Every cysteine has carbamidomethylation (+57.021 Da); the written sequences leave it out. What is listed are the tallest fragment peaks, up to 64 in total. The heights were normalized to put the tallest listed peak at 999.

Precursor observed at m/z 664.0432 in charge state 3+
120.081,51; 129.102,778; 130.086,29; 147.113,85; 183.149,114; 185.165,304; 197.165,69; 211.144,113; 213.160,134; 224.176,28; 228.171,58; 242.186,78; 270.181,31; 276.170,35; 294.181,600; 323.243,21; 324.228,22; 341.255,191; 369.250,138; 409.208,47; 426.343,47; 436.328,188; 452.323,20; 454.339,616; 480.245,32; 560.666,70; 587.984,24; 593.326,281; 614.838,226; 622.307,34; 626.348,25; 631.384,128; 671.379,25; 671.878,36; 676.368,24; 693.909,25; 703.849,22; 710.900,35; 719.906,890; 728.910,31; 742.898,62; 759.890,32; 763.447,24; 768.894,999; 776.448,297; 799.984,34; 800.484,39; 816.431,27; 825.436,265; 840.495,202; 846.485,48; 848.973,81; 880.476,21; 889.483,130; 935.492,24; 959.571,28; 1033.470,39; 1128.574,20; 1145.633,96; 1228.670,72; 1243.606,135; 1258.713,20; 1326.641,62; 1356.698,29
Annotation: 147.113 y1 | 294.181 y2 | 242.186 b2 | 1258.713 b10 | 848.973 b14(2+) | 129.102 y1-18 | 130.086 y1-17 | 276.170 y2-18 | 224.176 b2-18 | 1128.574 b9-17 | 120.081 immonium F
Top candidate: KLPRTFCQ[Deamidated]LILDPIFK, 45%
Neutral mass: 1989.108 Da

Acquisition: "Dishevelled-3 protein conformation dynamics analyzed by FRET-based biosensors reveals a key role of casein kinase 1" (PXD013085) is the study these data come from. Sample: Homo sapiens. The study examines how casein kinase 1 epsilon (CK1ε) controls the conformation of Dishevelled-3 (DVL3) in the Wnt pathway. For mass spectrometry, FLAG-DVL3 was overexpressed in HEK293 cells with or without the studied kinase, immunoprecipitated and gel-separated, and the DVL3 band was analysed for protein identification and phosphosites. Proteins were proteolysed with trypsin. MS2 fragmentation method: HCD.